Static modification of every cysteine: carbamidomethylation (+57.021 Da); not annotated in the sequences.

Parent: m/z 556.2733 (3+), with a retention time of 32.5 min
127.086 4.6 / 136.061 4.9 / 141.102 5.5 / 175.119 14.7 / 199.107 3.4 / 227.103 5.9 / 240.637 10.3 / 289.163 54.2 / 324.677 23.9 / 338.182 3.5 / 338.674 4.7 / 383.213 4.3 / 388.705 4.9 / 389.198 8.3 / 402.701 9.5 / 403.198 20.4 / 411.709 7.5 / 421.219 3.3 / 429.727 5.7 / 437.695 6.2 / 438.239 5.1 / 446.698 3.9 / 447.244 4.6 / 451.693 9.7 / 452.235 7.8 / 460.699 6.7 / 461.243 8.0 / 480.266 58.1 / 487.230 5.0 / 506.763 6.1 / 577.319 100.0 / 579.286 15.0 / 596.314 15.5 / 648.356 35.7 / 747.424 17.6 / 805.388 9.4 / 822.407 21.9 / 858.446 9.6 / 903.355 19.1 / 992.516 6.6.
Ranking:
- QERLS(+79.97)PEVAPPAHR, 99%
Modified residues: phosphorylation on S5
Molecular formula: C68H112N23O24P
Bond coverage: 6 of 13
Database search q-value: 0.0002
Protein: Smad nuclear-interacting protein 1 (SNIP1, Q8TAD8)
Residues: 31-44
Neutral mass: 1665.798 Da
Order not shown by the fragments: Q1-E7, A12-H13
Peak identities: y1 (175.119); y3 (383.213); y4 (480.266); y4++ (240.637); y5 (577.319); y5++ (289.163); y6 (648.356); y7 (747.424); b7++ (460.699); b5-H3PO4 (596.314); b7-H3PO4 (822.407); b7-NH3 (903.355); b7-H3PO4++ (411.709); b7-H2O++ (451.693); b8-H3PO4++ (461.243); b9-H3PO4 (992.516); int(PE-CO) (199.107); int(PE) (227.103)

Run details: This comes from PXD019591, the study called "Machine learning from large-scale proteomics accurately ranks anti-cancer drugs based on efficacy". The sample material stems from Homo sapiens. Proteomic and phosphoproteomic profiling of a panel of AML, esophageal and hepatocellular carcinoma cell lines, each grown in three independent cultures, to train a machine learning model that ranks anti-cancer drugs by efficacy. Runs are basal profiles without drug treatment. The peptides result from digestion with trypsin. Run on Q Exactive Plus.